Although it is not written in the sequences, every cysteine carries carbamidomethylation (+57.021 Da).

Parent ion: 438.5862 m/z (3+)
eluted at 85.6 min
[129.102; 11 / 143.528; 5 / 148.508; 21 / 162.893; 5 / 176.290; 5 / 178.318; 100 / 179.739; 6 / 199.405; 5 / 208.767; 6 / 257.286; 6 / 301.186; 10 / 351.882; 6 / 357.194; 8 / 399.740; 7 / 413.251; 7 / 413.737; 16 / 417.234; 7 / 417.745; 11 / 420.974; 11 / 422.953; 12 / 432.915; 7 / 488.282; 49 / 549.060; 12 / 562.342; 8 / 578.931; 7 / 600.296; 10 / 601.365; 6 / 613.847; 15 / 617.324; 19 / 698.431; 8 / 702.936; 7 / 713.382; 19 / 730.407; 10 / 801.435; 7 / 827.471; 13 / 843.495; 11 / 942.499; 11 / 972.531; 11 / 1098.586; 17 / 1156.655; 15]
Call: AKGVDELLEAIR, 0.99
Formula: C57H100N16O19; Theoretical neutral mass: 1312.7351 Da; Mass error: +1.3 ppm; Intensity explained: 47%; Bond coverage: 9 of 11
Interpreted peaks: 488.282: y4, 617.324: c6, 713.382: b7, 1098.586: z10, 413.737: b8++, 1156.655: c11, 613.847: z11++, 827.471: z7, 843.495: y7, 972.531: c9, 942.499: z8, 730.407: c7, 301.186: y5++, 600.296: b6, 698.431: z6, 357.194: b7++, 601.365: y5

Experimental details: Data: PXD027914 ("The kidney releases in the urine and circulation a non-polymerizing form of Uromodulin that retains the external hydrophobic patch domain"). Proteolytic enzyme: trypsin. Frag. method: EThcD.